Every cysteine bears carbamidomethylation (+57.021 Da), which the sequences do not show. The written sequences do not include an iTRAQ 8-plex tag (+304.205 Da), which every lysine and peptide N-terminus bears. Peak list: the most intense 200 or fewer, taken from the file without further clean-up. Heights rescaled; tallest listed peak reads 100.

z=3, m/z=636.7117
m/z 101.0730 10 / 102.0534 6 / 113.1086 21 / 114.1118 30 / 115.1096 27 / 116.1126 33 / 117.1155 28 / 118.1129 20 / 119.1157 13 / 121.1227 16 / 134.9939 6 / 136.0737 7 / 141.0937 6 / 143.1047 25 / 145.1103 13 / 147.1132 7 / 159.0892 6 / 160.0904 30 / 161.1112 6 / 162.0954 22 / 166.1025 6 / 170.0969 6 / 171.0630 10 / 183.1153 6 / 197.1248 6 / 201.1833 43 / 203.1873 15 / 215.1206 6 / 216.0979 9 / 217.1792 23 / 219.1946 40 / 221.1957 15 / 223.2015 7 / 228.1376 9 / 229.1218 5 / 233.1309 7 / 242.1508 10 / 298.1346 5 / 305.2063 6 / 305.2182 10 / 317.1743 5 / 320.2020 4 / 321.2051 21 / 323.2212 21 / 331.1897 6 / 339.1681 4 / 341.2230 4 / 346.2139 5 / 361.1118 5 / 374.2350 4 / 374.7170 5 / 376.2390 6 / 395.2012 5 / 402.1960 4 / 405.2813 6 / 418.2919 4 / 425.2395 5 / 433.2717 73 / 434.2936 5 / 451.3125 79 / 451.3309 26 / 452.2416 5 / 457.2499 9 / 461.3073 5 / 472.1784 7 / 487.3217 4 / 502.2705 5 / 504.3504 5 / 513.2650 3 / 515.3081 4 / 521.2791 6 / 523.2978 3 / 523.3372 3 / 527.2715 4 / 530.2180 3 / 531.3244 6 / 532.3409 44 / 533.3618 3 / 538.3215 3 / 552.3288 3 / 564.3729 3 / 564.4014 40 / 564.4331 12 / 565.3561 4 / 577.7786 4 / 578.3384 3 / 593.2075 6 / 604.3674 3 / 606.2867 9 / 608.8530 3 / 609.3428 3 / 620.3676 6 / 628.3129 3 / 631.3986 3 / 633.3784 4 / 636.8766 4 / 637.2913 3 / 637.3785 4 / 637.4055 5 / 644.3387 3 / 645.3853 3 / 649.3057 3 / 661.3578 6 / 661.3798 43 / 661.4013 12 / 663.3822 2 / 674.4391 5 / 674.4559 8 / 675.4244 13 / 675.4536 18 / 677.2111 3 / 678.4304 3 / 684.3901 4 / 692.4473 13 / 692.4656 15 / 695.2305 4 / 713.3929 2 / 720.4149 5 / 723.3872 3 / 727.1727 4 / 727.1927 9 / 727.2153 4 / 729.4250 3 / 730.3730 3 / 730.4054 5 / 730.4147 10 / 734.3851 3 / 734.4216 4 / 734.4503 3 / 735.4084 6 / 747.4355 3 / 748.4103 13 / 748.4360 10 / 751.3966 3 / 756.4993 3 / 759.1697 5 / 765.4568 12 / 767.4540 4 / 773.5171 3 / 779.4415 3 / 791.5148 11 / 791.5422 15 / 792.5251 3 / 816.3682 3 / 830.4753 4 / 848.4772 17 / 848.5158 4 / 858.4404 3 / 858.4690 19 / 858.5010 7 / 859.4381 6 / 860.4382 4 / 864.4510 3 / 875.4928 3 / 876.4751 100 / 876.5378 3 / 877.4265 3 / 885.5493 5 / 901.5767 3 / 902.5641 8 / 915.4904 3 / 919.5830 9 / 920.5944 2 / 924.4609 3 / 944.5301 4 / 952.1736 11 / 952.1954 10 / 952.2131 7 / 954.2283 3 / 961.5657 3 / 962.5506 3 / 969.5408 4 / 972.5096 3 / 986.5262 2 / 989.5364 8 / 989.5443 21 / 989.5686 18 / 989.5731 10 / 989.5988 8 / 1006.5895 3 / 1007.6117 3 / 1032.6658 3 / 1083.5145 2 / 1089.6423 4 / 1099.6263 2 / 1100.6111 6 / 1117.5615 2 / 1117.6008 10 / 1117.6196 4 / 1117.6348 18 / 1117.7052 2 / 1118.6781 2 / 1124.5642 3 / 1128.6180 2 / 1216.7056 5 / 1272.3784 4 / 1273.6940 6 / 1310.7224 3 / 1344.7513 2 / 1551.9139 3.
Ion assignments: b5 (876.4751) | y1 (451.3125) | b1 (433.2717) | b2 (532.3409) | b3 (661.3798) | y2 (564.4014) | reporter ion (116.1126) | reporter ion (114.1118) | reporter ion (117.1155) | reporter ion (115.1096) | reporter ion (113.1086) | reporter ion (118.1129) | b5-H2O (858.4690) | b6 (989.5686) | a5 (848.4772) | reporter ion (121.1227) | y4 (791.5422) | y3 (692.4656) | b4 (748.4103) | y3-NH3 (675.4244) | reporter ion (119.1157) | b7 (1117.6008) | y5 (919.5830) | y5-NH3 (902.5641) | y3-H2O (674.4559) | b7-NH3 (1100.6111) | a1 (405.2813) | b5-NH3 (859.4381) | a2 (504.3504) | b4-H2O (730.4054) | b8 (1216.7056) | a4 (720.4149) | y1-NH3 (434.2936) | b2-NH3 (515.3081) | a3 (633.3784) | b5-NH3 isotope (860.4382) | a6 (961.5657) | y10-H2O++ (729.4250) | y4-H2O (773.5171) | y6 (1032.6658) | y5 isotope (920.5944) | b9 (1344.7513) | b7-H2O (1099.6263)
Putative peptide: QVESQLQVQLK (confident)
Modified residues: only the fixed ones
Elemental formula: C70[13C]14H146N22[15N]2O25
Bond coverage: 10 of 10
Source protein: RING finger protein 214 (Rnf214, Q8BFU3)
Location: 249-259
Order not shown by the fragments: none

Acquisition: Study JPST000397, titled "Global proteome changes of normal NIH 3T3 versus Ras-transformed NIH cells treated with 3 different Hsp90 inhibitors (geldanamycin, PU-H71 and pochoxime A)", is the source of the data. Organism of origin: Mus musculus. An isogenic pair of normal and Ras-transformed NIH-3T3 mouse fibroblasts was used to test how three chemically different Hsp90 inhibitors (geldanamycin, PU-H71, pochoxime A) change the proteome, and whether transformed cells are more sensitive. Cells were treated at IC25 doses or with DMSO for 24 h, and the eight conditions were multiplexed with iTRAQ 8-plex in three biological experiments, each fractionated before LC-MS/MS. Recorded for this sample: material: cultured fibroblast cells; time: 24 h treatment; medium: DMEM with 10% fetal bovine serum; mixed in run: normal NIH-3T3 and Ras-transformed NIH-3T3 cells treated with vehicle (DMSO), geldanamycin, PU-H71 or pochoxime A. Protease used: trypsin. The instrument used was TripleTOF 5600.